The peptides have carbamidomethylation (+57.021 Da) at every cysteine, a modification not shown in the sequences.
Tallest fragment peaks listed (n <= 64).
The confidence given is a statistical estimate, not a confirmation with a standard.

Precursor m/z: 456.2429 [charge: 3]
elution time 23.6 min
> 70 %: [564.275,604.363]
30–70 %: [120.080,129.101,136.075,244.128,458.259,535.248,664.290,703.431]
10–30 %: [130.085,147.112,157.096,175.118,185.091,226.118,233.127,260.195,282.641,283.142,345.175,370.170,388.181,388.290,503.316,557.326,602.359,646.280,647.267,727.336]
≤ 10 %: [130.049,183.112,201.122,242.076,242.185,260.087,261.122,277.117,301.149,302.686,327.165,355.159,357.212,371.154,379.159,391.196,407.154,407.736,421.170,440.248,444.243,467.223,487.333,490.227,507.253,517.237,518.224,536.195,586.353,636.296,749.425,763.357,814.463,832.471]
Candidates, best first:
1. KDSGFEVTDKIK (confidence 99%)
Modified residues: none; Intensity explained: 68%; Bond coverage: 9 of 11; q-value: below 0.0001; Protein match: Isoleucine--tRNA ligase (ileS, A5FM29); Residues: 1068-1079; Species: Flavobacterium johnsoniae; Precursor neutral mass: 1365.707 Da; Residues whose order the peaks leave open: K1-D2, S3-G4
Peaks accounted for: 147.112: y1; 260.195: y2; 388.290: y3; 503.316: y4; 604.363: y5; 302.686: y5++; 703.431: y6; 832.471: y7; 244.128: b2; 388.181: b4; 535.248: b5; 664.290: b6; 763.357: b7; 129.101: y1-H2O; 130.085: y1-NH3; 242.185: y2-H2O; 586.353: y5-H2O; 814.463: y7-H2O; 407.736: y7-H2O++; 226.118: b2-H2O; 370.170: b4-H2O; 371.154: b4-NH3; 517.237: b5-H2O; 518.224: b5-NH3; 646.280: b6-H2O; 647.267: b6-NH3; 507.253: a5; 636.296: a6; 183.112: int(VT-H2O); 201.122: int(VT); 242.076: int(DSG-H2O); 260.087: int(DSG); 277.117: int(FE); 327.165: int(TDK-H2O); 345.175: int(TDK); 357.212: int(DKI); 407.154: int(DSGF); 421.170: int(SGFE); 444.243: int(VTDK); 458.259: int(TDKI); 120.080: immonium F

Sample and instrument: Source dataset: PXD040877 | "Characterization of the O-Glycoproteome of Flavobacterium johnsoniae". The sample analysed here came from Flavobacterium johnsoniae UW101. Sample details: strain: UW101; material: soluble fraction; extract: SDS-PAGE gel bands, trypsin digest. Digested with trypsin. Acquisition instrument: Orbitrap Fusion Lumos.